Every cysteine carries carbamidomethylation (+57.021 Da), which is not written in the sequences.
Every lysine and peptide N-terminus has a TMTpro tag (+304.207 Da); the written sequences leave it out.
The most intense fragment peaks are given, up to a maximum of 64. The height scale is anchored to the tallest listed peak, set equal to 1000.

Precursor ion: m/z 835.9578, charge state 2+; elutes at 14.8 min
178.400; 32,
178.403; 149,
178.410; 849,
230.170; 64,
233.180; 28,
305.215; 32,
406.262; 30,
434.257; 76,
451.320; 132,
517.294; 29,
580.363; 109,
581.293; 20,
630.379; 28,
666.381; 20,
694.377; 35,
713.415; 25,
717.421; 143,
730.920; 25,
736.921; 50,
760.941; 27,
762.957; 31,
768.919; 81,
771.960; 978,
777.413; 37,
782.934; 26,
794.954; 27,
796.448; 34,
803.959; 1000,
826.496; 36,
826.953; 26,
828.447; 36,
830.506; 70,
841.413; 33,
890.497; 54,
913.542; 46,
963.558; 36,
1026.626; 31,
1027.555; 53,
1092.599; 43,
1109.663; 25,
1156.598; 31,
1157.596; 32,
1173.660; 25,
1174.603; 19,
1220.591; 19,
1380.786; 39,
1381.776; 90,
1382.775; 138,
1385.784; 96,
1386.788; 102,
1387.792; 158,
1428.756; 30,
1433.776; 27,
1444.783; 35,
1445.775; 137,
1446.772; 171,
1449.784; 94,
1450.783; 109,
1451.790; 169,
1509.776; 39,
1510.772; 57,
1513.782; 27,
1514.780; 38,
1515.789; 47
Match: EM(+15.99)LM(+15.99)LHEK 90%
Theoretical neutral mass: 1669.9028 Da | Precursor error: -1.1 ppm | Intensity explained: 33% | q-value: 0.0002 | Protein: Biogenesis of lysosome-related organelles complex 1 subunit 6 (BLOC1S6, Q9UL45) | Residues: 121-128 | Neutral mass: 1669.901 Da
Ions assigned: precursor-CH4SO 2+ at 803.959 | y(3) at 717.421 | y(1) at 451.320 | y(2) at 580.363 | b(1) at 434.257 | y(4) at 830.506 | b(5)-CH4SO at 890.497 | b(6)-CH4SO at 1027.555 | y(5)-CH4SO at 913.542 | b(4)-CH4SO at 777.413 | b(3) at 694.377 | b(4) at 841.413 | tag ion at 305.215 | b(7)-CH4SO iso1 at 1157.596 | b(7)-CH4SO at 1156.598 | y(6)-CH4SO at 1026.626 | a(1) at 406.262 | b(2)-CH4SO at 517.294 | b(3)-CH4SO at 630.379 | precursor-H2O 2+ at 826.953 | y(7)-CH4SO at 1173.660 | b(2) at 581.293 | a(3) at 666.381 | b(7) at 1220.591

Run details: The sample is from Homo sapiens. Cleavage enzyme: trypsin. Acquisition details: instrument Orbitrap Fusion Lumos, fragmentation HCD.